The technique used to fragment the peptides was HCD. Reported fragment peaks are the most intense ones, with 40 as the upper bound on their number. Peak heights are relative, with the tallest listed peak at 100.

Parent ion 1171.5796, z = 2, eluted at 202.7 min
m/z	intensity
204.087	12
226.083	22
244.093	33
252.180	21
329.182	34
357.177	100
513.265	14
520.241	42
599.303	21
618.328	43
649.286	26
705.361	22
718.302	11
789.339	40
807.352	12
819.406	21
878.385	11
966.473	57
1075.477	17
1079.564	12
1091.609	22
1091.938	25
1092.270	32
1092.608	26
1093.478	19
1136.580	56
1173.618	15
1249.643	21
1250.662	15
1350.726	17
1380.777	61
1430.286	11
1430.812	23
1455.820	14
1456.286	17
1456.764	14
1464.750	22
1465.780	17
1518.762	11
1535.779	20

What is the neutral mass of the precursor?
2341.145 Da, calculated as (m/z − 1.00728) × 2.

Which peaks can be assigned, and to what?
y5 = 618.328; y6 = 705.361; y7 = 819.406; y8 = 966.473; y9 = 1079.564; y10 = 1136.580; y12 = 1350.726; y13 = 1464.750; y14 = 1535.779; b2 = 244.093; b3 = 357.177; b4 = 520.241; b5 = 649.286; b7 = 807.352; b8 = 878.385; b10 = 1093.478; y14-NH3 = 1518.762; b2-H2O = 226.083; b6-H2O = 718.302; b7-H2O = 789.339; b10-H2O = 1075.477; a3 = 329.182

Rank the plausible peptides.
1. (ac)-SNIYESAANTLGIFNSPC(cam)LTK (prob. 0.90)

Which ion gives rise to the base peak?
Assignment for m/z 357.177: b3, i.e. the first 3 residues (SNI), charge 1+.

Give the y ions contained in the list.
y5, y6, y7, y8, y9, y10, y12, y13 and y14.